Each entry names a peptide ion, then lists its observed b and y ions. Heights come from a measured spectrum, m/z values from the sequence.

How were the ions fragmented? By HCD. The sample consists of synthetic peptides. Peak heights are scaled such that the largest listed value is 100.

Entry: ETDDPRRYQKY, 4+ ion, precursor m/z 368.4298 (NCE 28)
-----
picco 182.081: 6 y1
picco 337.523: 100 y7+++
picco 414.207: 4 y9+++
picco 447.890: 3 y10+++
picco 505.780: 5 y7++
-----

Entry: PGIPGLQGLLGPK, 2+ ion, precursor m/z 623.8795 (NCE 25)
-----
picco 155.081: 23 b2
picco 268.166: 41 b3
picco 301.187: 2 y3
picco 365.218: 2 b4
picco 490.300: 77 y10++
picco 535.324: 2 b6
picco 546.842: 8 y11++
picco 584.377: 3 y6
picco 712.435: 4 y7
picco 825.519: 2 y8
picco 882.541: 5 y9
picco 946.572: 1 b10
picco 979.594: 100 y10
picco 1149.699: 3 y12
-----

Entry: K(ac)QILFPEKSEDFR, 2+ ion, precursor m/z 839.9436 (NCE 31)
-----
picco 175.119: 4 y1
picco 299.171: 53 b2
picco 322.187: 52 y2
picco 412.255: 44 b3
picco 437.214: 2 y3
picco 504.243: 4 y8++
picco 525.340: 13 b4
picco 577.777: 5 y9++
picco 653.289: 6 y5
picco 672.408: 5 b5
picco 690.862: 5 y11++
picco 754.891: 1 y12++
picco 781.384: 7 y6
picco 910.427: 2 y7
picco 1007.479: 100 y8
picco 1154.548: 48 y9
picco 1267.632: 41 y10
picco 1357.700: 12 b11
picco 1380.716: 27 y11
picco 1508.774: 1 y12
-----

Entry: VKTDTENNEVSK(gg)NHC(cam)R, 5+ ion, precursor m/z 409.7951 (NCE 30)
-----
picco 175.119: 11 y1
picco 228.171: 6 b2
picco 236.608: 3 y3++
picco 293.629: 5 y4++
picco 335.150: 18 y2
picco 414.698: 9 y5++
picco 444.245: 5 b4
picco 451.714: 5 b8++
picco 458.214: 100 y6++
picco 472.209: 15 y3
picco 507.749: 40 y7++
picco 545.293: 4 b5
picco 572.270: 6 y8++
picco 586.251: 30 y4
picco 674.336: 5 b6
picco 788.378: 9 b7
picco 902.421: 4 b8
picco 915.421: 10 y6
-----

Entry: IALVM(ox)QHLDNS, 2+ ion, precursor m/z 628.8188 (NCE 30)
-----
picco 106.050: 7 y1
picco 185.128: 100 b2
picco 220.093: 10 y2
picco 298.213: 38 b3
picco 335.120: 2 y3
picco 397.281: 7 b4
picco 448.204: 2 y4
picco 480.216: 8 y8++
picco 536.758: 8 y9++
picco 544.316: 3 b5
picco 585.263: 17 y5
picco 713.321: 8 y6
picco 809.434: 6 b7
picco 860.357: 35 y7
picco 922.518: 3 b8
picco 959.425: 31 y8
picco 1072.509: 25 y9
picco 1143.546: 18 y10
-----